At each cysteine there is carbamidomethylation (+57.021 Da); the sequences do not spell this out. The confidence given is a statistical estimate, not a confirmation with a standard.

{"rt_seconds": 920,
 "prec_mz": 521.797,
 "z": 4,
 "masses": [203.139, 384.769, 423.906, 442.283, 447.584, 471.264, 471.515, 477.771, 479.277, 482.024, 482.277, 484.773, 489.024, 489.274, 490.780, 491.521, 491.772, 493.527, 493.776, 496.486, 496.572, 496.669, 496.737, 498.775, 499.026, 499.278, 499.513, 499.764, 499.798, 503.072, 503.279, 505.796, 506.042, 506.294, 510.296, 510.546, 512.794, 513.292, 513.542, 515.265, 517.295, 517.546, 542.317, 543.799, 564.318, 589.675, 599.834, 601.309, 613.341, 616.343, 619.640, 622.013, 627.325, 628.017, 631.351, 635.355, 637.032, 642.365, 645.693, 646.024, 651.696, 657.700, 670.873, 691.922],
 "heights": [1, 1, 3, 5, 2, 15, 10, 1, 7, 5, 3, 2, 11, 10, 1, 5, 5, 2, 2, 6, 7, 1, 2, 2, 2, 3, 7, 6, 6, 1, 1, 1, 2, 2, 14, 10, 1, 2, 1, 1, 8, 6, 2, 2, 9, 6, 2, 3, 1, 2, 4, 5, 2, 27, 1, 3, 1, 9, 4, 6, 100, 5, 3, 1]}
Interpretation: AKKRKRDDEAAAKRAADAL - 0.99
Modified residues: none | Share of listed intensity explained: 51% | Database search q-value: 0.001 | Observed mass: 2083.159 Da
Fragment matches:
* 203.139 = y2
* 616.343 = y6
* 479.277 = y10++
* 543.799 = y11++
* 601.309 = y12++
* 384.769 = b6++
* 442.283 = b7++
* 499.798 = b8++
* 564.318 = b9++
* 599.834 = b10++
* 635.355 = b11++
* 423.906 = b11+++
* 670.873 = b12++
* 447.584 = b12+++
* 542.317 = b14+++
* 589.675 = b16+++
* 628.017 = b17+++
* 651.696 = b18+++
* 517.295 = prec-H2O++++
* 517.546 = prec-NH3++++

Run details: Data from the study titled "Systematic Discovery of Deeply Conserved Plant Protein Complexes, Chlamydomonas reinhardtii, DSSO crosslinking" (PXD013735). The biological material was derived from Chlamydomonas reinhardtii. Co-fractionation and crosslinking mass spectrometry to discover conserved protein complexes in Chlamydomonas reinhardtii. A native cell extract was separated by size exclusion chromatography. Each fraction was crosslinked with DSSO and digested with trypsin or chymotrypsin, and each digest was run twice. Native lysate fractionated on BioSep SEC-s-4000; fractions crosslinked with 0.5 mM DSSO for 1 h, ultrafiltered, reduced/alkylated, digested with trypsin or chymotrypsin, C18 desalted; Orbitrap Fusion Lumos, 135 min data-dependent MS2 (CID) and MS3 (HCD) crosslink method. Sample conditions: run type: fraction series; strain: UTEX 90; material: whole-cell native extract; treatment: DSSO crosslinking (0.5 mM, 1 hour); extract: size exclusion chromatography fraction of native extract; fraction: SEC fraction 15. Proteins were subjected to digestion with chymotrypsin. Fragmentation was carried out by CID, with Orbitrap Fusion Lumos as the instrument.